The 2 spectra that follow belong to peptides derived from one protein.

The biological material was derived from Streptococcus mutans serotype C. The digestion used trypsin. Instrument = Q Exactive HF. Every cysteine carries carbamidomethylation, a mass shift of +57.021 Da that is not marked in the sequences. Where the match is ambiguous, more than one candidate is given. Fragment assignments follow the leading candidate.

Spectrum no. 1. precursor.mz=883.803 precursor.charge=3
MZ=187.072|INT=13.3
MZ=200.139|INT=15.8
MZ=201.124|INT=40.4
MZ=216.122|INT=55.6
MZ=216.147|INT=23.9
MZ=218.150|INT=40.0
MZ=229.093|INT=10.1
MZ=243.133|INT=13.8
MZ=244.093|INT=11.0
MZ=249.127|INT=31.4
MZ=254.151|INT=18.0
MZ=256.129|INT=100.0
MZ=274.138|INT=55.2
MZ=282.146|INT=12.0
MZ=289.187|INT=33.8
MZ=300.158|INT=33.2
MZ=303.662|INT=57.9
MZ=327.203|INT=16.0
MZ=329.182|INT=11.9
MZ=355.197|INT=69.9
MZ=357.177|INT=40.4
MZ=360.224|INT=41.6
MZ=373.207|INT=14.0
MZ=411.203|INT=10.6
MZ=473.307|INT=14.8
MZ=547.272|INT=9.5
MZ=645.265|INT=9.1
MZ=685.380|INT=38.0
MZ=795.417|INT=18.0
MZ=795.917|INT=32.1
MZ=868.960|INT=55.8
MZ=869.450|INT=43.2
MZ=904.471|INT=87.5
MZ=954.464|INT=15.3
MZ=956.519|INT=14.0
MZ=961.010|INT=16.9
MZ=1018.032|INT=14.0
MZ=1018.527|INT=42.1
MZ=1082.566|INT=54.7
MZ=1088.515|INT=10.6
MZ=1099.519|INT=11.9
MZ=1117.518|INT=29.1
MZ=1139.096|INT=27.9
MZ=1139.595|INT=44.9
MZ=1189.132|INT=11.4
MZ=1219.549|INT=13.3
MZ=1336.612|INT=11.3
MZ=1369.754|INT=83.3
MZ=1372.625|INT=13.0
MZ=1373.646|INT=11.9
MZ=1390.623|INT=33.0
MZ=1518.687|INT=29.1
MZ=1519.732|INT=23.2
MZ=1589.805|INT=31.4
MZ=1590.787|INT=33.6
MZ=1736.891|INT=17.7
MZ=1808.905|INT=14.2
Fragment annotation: 218.150 -> y2, 289.187 -> y3, 360.224 -> y4, 473.307 -> y5, 1369.754 -> y13, 685.380 -> y13^2, 1589.805 -> y15, 795.417 -> y15^2, 1736.891 -> y16, 868.960 -> y16^2, 904.471 -> y17^2, 961.010 -> y18^2, 1018.032 -> y19^2, 1082.566 -> y20^2, 1139.096 -> y21^2, 274.138 -> b3, 373.207 -> b4, 200.139 -> y2-H2O, 201.124 -> y2-NH3, 256.129 -> b3-H2O, 355.197 -> b4-H2O, 243.133 -> internal LE, 244.093 -> internal EN, 327.203 -> internal IAAA, 357.177 -> internal LEN, 795.917 -> y15^2 iso1, 1139.595 -> y21^2 iso1
What it could be:
- TATVLENIAFGYPEASREQVIAAAK | 0.99

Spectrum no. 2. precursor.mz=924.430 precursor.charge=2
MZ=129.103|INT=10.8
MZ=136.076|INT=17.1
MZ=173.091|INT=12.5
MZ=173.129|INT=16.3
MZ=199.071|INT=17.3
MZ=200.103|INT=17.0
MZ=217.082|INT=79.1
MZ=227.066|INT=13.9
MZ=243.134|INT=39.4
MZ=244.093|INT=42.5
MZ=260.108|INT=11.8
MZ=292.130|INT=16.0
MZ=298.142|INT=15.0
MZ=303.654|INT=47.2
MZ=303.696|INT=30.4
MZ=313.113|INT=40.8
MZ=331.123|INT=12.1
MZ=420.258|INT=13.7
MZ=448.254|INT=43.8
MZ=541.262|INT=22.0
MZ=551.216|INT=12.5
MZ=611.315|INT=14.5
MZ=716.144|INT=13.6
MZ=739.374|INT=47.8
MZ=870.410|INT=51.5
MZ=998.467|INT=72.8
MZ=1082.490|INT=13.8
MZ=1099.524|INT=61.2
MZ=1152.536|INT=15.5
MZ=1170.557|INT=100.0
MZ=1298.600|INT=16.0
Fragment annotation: 448.254 -> b4, 611.315 -> b5, 739.374 -> b6, 870.410 -> b7, 998.467 -> b8, 1099.524 -> b9, 1170.557 -> b10, 1298.600 -> b11, 217.082 -> y2-H2O, 1082.490 -> b9-NH3, 541.262 -> b9-H2O^2, 1152.536 -> b10-H2O, 420.258 -> a4, 173.091 -> internal TA, 200.103 -> internal AQ, 243.134 -> internal LE, 244.093 -> internal QD, 292.130 -> internal YQ, 313.113 -> internal QDS-H2O, 331.123 -> internal QDS, 136.076 -> imm Y
What it could be:
- KGVYYQMQTAQDSLES | 0.99

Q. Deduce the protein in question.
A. ABC transporter ATP-binding protein (IGS65_002855, A0AAX1K3S8).

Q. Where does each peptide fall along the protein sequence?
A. TATVLENIAFGYPEASREQVIAAAK (428-452), KGVYYQMQTAQDSLES (566-581).

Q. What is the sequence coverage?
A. 7% (41 of 581 residues).